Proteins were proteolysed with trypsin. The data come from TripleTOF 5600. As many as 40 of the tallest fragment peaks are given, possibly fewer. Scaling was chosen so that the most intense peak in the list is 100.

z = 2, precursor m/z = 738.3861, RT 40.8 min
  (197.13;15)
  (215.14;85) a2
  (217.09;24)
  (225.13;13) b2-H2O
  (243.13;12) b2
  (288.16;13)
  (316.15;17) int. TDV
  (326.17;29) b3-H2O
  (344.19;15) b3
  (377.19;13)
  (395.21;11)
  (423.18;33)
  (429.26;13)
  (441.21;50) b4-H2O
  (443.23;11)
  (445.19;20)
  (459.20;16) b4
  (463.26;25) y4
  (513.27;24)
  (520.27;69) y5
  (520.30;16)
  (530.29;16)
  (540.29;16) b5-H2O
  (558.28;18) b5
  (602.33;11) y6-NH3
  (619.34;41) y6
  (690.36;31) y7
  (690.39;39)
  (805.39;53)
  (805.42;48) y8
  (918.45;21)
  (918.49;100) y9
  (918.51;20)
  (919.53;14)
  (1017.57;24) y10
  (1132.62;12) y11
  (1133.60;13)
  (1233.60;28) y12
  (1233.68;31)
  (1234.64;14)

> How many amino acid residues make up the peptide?
It has 14 residues.

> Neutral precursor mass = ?
Evaluating 2 × (m/z − 1.00728) gives 1474.758 Da.

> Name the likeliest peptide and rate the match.
- EITDVLDAVGNTTK - firm, 99%

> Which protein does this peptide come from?
Pyrophosphate-energized membrane proton pump 3 (AVPL2, Q9FWR2, Arabidopsis thaliana), residues 558 to 571; number of other genes with the same peptide: 7.

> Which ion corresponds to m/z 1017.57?
The ion y10 gives the peak at m/z 1017.57; it corresponds to the last 10 residues (VLDAVGNTTK), charge 1+.

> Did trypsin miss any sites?
There are none.